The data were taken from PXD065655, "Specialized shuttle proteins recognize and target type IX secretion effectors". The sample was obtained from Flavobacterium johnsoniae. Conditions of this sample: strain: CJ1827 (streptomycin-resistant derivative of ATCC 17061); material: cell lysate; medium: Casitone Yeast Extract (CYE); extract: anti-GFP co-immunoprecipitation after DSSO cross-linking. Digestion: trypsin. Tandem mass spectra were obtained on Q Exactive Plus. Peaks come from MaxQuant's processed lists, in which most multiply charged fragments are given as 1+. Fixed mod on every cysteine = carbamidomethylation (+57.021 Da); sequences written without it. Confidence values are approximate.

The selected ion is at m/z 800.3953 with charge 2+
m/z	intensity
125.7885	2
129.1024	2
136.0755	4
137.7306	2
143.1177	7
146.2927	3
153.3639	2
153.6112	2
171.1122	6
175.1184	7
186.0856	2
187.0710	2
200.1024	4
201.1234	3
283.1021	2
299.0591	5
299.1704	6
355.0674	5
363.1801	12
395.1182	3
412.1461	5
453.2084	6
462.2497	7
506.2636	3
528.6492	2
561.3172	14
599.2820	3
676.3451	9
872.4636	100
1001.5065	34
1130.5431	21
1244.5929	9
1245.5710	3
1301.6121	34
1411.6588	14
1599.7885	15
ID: VAQGNEEPVDVVGMR, probability 99%
Molecular formula: C66H110N20O24S
Calculated mass: 1598.7723 Da
Matched intensity: 82%
Cleavages seen: 11 of 14
Peak identities: 143.1177 a2, 171.1122 b2, 175.1184 y1, 186.0856 int(QG), 200.1024 int(AQ), 299.1704 b3, 363.1801 y3, 453.2084 b5-NH3, 462.2497 y4, 561.3172 y5, 599.2820 b6, 676.3451 y6, 872.4636 y8, 1001.5065 y9, 1130.5431 y10, 1244.5929 y11, 1301.6121 y12, 1411.6588 y13-H2O